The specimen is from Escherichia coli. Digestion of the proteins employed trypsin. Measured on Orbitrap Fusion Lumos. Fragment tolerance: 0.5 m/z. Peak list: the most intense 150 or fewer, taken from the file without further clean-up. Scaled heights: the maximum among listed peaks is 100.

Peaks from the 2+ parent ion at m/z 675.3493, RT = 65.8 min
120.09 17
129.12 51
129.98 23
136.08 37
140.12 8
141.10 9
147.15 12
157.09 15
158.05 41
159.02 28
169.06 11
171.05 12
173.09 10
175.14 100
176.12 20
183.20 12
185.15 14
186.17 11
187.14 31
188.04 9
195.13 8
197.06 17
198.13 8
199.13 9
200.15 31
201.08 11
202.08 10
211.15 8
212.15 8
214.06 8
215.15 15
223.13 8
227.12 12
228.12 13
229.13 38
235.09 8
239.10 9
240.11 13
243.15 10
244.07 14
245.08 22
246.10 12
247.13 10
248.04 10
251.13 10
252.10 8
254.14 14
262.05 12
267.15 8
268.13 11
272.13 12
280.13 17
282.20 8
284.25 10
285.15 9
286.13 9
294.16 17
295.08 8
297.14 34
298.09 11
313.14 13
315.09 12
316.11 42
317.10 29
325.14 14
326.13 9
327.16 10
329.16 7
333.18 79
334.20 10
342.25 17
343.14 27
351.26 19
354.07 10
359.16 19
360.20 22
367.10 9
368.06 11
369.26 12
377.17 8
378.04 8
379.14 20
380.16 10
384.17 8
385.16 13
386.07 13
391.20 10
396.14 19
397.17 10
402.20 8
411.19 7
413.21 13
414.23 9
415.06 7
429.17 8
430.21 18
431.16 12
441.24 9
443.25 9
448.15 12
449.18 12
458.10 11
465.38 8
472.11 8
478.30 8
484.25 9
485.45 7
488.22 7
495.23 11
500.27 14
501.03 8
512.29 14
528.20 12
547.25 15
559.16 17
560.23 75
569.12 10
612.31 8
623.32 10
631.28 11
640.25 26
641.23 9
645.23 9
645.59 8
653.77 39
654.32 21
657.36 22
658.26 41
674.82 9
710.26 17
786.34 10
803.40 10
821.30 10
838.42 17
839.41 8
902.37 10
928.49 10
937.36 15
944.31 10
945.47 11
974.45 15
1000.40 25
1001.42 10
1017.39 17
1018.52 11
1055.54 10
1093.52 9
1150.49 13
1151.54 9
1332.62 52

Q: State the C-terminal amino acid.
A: R, that is, arginine.

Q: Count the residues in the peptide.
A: 12 residues long.

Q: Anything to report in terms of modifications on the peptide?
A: Yes. To be listed: carbamylation on the N-terminus.

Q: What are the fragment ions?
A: 136.08 -> imm. Y; 157.09 -> y1-H2O; 175.14 -> y1; 200.15 -> b1; 229.13 -> a2; 239.10 -> b2-H2O; 240.11 -> b2-NH3; 262.05 -> y2; 286.13 -> a3; 297.14 -> b3-NH3; 333.18 -> y3; 385.16 -> a4; 396.14 -> b4-NH3; 402.20 -> b7++; 413.21 -> b4; 448.15 -> y4; 484.25 -> a5; 495.23 -> b5-NH3; 512.29 -> b5; 547.25 -> y5; 623.32 -> b6-NH3; 640.25 -> b6; 641.23 -> b6 isotope; 710.26 -> y6; 803.40 -> b7; 838.42 -> y7; 839.41 -> y7 isotope; 902.37 -> b8; 937.36 -> y8; 1017.39 -> b9; 1018.52 -> b9 isotope; 1093.52 -> y10; 1150.49 -> y11; 1151.54 -> y11 isotope

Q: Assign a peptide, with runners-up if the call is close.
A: [Carbamyl]-RGGVVQYVDASR (85%)

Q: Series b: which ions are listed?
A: b1, b4, b5, b6, b7, b8 and b9.